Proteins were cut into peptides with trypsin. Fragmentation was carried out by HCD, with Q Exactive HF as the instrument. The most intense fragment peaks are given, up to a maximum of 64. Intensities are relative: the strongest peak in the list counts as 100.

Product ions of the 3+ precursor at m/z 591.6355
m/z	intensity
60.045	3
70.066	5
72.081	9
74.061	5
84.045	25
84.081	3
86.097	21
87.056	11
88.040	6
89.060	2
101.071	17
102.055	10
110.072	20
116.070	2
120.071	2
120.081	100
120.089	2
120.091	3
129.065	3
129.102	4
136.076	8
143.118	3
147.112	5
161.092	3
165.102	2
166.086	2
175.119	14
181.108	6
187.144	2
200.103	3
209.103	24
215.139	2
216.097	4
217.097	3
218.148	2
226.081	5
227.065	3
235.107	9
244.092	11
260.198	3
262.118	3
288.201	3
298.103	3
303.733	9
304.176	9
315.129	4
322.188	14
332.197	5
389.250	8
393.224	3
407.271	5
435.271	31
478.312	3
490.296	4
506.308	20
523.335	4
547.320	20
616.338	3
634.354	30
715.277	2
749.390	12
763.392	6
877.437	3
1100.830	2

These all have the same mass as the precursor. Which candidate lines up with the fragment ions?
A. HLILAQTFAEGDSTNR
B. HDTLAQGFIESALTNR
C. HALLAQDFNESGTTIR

The answer is C.

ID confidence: very high, 99%
Matched peaks: 120.081 -> F immonium; 435.271 -> b(4); 634.354 -> y(6); 84.045 -> E-H2O immonium; 209.103 -> b(2); 86.097 -> L/I immonium; 506.308 -> b(5); 110.072 -> H immonium; 547.320 -> y(5); 101.071 -> Q immonium; 322.188 -> b(3); 175.119 -> y(1); 749.390 -> b(7); 244.092 -> internal QD; 87.056 -> N immonium; 102.055 -> E immonium; 304.176 -> b(3)-H2O; 389.250 -> y(3); 88.040 -> D immonium; 763.392 -> y(7); 181.108 -> a(2); 74.061 -> T immonium; 315.129 -> internal AQD; 490.296 -> y(4); 216.097 -> internal QD-CO; 288.201 -> y(2); 877.437 -> y(8); 60.045 -> S immonium; 616.338 -> y(6)-H2O; 262.118 -> internal FN; 478.312 -> a(5); 200.103 -> internal AQ; 187.144 -> internal TI-CO; 215.139 -> internal TI